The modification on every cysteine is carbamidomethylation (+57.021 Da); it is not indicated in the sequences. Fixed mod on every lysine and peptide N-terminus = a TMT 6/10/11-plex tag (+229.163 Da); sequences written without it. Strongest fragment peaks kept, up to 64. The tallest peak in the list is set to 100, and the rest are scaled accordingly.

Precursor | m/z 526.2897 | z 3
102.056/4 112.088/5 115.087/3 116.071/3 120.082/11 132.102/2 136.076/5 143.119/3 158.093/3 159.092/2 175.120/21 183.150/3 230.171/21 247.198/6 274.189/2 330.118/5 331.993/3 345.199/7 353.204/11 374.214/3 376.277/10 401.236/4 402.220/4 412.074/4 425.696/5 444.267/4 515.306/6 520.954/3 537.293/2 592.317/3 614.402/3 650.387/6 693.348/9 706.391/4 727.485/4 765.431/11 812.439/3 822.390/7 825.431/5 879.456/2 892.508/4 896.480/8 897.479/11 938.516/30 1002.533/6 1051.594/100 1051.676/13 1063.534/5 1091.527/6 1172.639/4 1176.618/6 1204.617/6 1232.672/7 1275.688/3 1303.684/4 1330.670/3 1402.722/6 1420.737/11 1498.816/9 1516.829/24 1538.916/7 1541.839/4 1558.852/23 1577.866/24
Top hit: DVAPAELGALVVR + a calcium ion in place of two protons (+37.947 Da) (site open), 40%
Measured neutral mass: 1575.847 Da
Fragment assignments: 175.12 y1, 274.19 y2, 614.40 y6, 727.49 y7, 1232.67 y12, 345.20 b1, 444.27 b2, 515.31 b3, 1091.53 b9, 1204.62 b10, 1303.68 b11, 158.09 y1-NH3, 1063.53 a9, 1176.62 a10, 1275.69 a11, 112.09 immonium R-NH3, 230.17 cleaved tag

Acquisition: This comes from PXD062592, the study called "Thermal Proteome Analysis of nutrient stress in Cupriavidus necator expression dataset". Sample organism: Cupriavidus necator H16. Sample conditions: strain: H16; material: cells. Protein cleavage by trypsin. Run on Q Exactive. Note that fragments of known charge are reported as if singly charged.